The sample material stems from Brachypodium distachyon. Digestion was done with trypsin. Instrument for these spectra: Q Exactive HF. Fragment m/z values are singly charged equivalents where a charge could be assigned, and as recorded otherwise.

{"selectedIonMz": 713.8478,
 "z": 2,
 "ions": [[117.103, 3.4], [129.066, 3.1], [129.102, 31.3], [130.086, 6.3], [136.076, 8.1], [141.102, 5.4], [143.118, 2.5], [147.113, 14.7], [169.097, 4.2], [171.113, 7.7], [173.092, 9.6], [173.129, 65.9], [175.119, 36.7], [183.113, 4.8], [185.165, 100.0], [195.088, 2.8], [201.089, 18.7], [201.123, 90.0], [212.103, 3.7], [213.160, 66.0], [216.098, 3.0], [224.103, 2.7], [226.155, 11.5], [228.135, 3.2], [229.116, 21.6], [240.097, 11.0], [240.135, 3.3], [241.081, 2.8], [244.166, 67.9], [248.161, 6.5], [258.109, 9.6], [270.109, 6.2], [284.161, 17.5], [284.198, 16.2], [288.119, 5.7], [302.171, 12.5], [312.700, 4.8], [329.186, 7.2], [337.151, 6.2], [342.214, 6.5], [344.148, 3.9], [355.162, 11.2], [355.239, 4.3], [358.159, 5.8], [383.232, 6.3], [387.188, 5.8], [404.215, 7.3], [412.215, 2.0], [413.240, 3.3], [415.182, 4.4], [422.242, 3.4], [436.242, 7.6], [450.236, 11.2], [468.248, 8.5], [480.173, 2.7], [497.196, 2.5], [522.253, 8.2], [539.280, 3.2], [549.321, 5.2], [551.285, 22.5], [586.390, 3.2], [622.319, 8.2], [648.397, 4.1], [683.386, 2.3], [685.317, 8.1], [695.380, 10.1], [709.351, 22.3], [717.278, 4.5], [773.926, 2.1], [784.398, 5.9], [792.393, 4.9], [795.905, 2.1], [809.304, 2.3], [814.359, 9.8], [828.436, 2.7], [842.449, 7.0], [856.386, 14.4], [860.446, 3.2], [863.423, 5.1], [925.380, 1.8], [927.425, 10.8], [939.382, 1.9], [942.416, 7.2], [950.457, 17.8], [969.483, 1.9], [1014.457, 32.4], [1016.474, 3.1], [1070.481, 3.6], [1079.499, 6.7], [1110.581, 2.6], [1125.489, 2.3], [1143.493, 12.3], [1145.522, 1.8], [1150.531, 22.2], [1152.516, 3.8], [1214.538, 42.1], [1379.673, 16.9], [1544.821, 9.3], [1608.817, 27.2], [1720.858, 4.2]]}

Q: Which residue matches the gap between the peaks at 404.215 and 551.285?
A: The interval measures 147.070 and matches phenylalanine (F), residue mass 147.068.

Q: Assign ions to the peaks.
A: y(1)-H2O = 129.102, y(1)-NH3 = 130.086, y(1) = 147.113, a(2) = 185.165, b(2) = 213.160, AES-H2O internal = 270.109, b(3) = 284.198, AES internal = 288.119, y(3)-NH3 = 387.188, y(3) = 404.215, b(4) = 413.240, y(4) = 551.285, y(5) = 622.319, y(6) = 709.351, y(7)-CH4SO = 792.393, y(7) = 856.386, y(8)-CH4SO = 863.423, y(8) = 927.425, y(9)-CH4SO = 950.457, y(9) = 1014.457, y(10)-CH4SO = 1079.499, y(10)-H2O = 1125.489, y(10) = 1143.493, y(11)-CH4SO = 1150.531, y(11) = 1214.538

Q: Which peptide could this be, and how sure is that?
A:
* LVAESAM[Oxidation]SAFQEK (0.99)

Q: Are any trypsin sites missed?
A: It has none.

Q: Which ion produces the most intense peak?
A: The annotation at m/z 185.165 is a(2), which stands for the first 2 residues (LV), charge 1+, minus CO.

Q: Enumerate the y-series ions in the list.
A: y1, y3, y4, y5, y6, y7, y8, y9, y10 and y11.

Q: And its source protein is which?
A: Uncharacterized protein (LOC100843983, I1HZG4), residues 17 to 29.